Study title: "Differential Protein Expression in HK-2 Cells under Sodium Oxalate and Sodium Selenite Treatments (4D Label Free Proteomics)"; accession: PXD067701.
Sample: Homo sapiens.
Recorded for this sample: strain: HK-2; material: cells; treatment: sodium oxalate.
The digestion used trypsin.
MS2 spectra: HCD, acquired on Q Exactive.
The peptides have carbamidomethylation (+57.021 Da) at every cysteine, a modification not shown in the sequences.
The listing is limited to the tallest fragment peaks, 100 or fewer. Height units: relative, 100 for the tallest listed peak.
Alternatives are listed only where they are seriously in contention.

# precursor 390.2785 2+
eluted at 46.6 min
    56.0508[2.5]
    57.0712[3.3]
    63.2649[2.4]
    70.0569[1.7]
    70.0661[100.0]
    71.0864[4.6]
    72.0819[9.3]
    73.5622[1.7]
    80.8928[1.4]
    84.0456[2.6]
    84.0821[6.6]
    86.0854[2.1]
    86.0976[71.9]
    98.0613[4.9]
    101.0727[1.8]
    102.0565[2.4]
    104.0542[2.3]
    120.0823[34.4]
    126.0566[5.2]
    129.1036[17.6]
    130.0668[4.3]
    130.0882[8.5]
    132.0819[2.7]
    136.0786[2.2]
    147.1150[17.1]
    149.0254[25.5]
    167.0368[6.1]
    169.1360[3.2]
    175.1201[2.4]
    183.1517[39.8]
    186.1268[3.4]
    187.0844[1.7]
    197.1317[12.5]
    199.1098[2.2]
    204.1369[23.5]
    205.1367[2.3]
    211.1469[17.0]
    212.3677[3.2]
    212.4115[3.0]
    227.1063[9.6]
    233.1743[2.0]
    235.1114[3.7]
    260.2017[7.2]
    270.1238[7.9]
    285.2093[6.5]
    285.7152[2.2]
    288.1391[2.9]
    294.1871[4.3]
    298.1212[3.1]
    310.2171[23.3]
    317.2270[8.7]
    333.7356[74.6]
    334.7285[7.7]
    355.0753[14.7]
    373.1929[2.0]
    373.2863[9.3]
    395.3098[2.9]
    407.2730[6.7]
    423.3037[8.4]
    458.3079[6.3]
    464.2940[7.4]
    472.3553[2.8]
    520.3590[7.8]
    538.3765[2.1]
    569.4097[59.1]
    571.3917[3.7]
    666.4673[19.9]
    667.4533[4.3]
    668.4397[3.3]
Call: LPPVLLK - 99%
Chemical formula: C39H70N8O8
Mass error: +13.8 ppm
Share of listed intensity explained: 68%
Bond coverage: 6 of 6
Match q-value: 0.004
Termini: one end was not made by the enzyme
Order taken from the database: none
Peaks accounted for:
- 147.1150: y1 +K
- 260.2017: y2 +L
- 373.2863: y3 +L
- 472.3553: y4 +V
- 569.4097: y5 +P
- 285.2093: y5^2
- 666.4673: y6 +P
- 333.7356: y6^2
- 211.1469: b2 +LP
- 407.2730: b4 +PV
- 520.3590: b5 +L
- 129.1036: y1-18
- 130.0882: y1-17
- 183.1517: a2
- 169.1360: internal-PV-28
- 197.1317: internal-PV
- 294.1871: internal-PPV
- 310.2171: internal-PVL
- 423.3037: internal-PVLL
- 70.0661: immonium P
- 72.0819: immonium V
- 84.0821: immonium K-17
- 86.0976: immonium L/I